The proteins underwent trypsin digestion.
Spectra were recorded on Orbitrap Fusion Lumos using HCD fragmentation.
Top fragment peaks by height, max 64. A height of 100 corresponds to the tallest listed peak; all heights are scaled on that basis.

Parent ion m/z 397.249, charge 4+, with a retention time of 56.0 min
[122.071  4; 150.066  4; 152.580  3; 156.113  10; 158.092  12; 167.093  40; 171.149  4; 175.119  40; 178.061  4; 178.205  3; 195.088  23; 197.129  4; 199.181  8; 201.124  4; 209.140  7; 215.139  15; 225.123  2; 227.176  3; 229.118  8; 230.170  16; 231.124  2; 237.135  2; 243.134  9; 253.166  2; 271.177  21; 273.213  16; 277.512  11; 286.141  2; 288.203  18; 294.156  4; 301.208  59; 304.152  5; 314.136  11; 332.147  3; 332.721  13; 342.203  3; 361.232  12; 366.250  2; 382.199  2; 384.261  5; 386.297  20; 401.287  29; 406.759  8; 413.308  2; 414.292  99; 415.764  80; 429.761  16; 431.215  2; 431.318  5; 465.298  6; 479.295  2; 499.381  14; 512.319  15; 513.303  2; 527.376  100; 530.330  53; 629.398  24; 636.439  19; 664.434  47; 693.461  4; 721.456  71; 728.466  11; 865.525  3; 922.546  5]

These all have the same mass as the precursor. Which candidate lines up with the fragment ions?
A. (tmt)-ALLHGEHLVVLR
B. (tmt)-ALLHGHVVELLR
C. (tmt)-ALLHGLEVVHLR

B
Ion matches (b and y): 11 for A, 17 for B and 11 for C.

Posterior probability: 99%
Peak annotations:
527.376	b3
414.292	b2
721.456	b5
301.208	b1
530.330	y4
664.434	b4
175.119	y1
167.093	internal HG-CO
401.287	y3
629.398	y5
195.088	internal HG
271.177	y2-NH3
386.297	a2
636.439	a4
288.203	y2
273.213	a1
230.170	tag ion
429.761	b6^2
512.319	y4-H2O
215.139	internal EL-CO
499.381	a3
332.721	b4^2
158.092	y1-NH3
361.232	b5^2
728.466	y6
243.134	internal EL
199.181	internal LL-CO
229.118	internal VE
209.140	internal HV-CO
384.261	y3-NH3
922.546	y8
693.461	a5
294.156	internal GHV
201.124	internal VE-CO
227.176	internal LL
342.203	internal VEL
332.147	internal HGH
865.525	y7
513.303	y4-NH3
237.135	internal HV
479.295	b7^2
225.123	internal EL-H2O
431.215	internal HGHV